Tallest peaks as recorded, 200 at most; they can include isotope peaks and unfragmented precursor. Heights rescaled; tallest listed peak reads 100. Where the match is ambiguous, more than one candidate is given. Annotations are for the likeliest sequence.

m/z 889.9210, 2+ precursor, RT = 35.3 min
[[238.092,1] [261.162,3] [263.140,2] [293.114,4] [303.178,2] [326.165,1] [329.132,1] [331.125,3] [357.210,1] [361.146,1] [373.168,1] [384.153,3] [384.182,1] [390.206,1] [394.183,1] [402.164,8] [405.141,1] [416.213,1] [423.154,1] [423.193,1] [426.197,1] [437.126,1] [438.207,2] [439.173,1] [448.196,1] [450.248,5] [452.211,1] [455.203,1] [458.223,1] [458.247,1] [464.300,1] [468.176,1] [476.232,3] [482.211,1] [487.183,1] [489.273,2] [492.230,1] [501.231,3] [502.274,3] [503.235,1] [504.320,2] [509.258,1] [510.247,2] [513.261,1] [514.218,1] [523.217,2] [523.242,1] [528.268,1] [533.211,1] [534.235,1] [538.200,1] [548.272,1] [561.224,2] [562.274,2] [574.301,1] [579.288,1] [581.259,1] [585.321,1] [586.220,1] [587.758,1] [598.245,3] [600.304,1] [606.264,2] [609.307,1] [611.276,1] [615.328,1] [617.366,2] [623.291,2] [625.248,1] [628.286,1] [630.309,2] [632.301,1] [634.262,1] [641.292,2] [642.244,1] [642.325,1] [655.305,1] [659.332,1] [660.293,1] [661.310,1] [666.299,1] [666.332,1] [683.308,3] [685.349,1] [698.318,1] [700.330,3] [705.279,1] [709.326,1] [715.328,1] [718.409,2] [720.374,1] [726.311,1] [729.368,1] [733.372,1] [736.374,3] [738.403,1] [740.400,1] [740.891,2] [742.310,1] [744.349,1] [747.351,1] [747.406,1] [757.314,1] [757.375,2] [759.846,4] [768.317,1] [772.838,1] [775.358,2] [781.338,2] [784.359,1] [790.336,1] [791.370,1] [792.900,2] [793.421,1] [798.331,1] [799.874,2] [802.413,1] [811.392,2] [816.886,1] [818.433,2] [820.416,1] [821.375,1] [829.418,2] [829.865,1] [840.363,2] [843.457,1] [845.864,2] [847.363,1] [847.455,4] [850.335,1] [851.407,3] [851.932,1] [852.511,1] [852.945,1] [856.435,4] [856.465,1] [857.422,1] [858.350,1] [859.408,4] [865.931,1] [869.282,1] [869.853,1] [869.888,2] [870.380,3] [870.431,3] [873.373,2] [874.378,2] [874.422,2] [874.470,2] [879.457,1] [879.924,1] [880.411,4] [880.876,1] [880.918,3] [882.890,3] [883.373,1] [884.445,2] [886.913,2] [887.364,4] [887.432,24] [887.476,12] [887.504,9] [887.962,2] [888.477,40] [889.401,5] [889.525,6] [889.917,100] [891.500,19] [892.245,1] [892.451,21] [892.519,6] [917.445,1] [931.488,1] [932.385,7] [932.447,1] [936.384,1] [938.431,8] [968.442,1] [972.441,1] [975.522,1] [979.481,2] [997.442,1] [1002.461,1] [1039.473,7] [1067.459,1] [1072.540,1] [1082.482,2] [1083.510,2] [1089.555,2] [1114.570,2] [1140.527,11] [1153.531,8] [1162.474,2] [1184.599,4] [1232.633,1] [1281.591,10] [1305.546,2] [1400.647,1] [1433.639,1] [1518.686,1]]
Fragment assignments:
| m/z | ion |
|---|---|
| 476.232 | y4 |
| 932.385 | y8 |
| 1162.474 | y10 |
| 1518.686 | y13 |
| 759.846 | y13^2 |
| 261.162 | b2 |
| 489.273 | b4 |
| 617.366 | b5 |
| 718.409 | b6 |
| 847.455 | b7 |
| 458.223 | y4-H2O |
| 528.268 | b9-H2O^2 |
| 889.917 | precursor^2 |
Match: FLLDKTEPEDDEAEK
Certainty: fairly high
PTMs: none; Molecular formula: C77H119N17O31; Error: +0.9 ppm; Explained intensity: 23%; Bonds covered: 6 of 14; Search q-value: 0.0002; Residues the ladder does not order: F1-L2, L3-D4, P8-D11, E12-K15

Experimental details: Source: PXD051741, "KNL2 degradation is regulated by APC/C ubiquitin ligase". Sample organism: Arabidopsis thaliana. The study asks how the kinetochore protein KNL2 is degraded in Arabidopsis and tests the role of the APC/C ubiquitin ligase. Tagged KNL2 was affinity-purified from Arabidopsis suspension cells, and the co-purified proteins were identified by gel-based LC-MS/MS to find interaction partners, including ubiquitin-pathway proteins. Protein cleavage by trypsin. Spectra from maXis.